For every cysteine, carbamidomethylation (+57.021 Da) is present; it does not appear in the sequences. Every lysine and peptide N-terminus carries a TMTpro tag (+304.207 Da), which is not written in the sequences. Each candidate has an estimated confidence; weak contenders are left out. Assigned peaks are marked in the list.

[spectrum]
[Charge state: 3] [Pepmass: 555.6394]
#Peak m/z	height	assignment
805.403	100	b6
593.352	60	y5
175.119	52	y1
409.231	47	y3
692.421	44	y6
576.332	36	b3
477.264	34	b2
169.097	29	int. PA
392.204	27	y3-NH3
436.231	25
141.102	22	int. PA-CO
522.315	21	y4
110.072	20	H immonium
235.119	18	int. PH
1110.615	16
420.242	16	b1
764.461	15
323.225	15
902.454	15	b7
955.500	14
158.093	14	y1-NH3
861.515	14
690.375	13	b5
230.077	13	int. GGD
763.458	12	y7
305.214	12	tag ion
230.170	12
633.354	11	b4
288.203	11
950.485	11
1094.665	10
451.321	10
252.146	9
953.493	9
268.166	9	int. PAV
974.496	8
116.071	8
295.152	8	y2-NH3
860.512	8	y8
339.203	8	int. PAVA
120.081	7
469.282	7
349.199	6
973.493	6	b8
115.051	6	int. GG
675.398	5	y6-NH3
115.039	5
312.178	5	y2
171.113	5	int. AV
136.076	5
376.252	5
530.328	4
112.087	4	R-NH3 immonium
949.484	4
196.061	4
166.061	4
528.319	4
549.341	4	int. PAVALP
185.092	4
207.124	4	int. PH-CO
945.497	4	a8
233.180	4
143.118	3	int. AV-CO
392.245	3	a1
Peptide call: DGVGGDPAVALPHR, 0.99
Precursor error: -0.2 ppm
Bond coverage: 13 of 13
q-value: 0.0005
Protein's organism: Homo sapiens
Observed mass: 1663.896 Da
Cleavage: one end was not made by the enzyme
Order not shown by the fragments: none

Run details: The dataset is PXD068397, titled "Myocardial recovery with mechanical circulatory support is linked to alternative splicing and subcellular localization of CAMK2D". Sample from Homo sapiens. Digestion enzyme: trypsin. Mass spectrometer used: Q Exactive HF-X. Processing: isotope clusters collapsed and converted to charge 1; other peaks left as measured.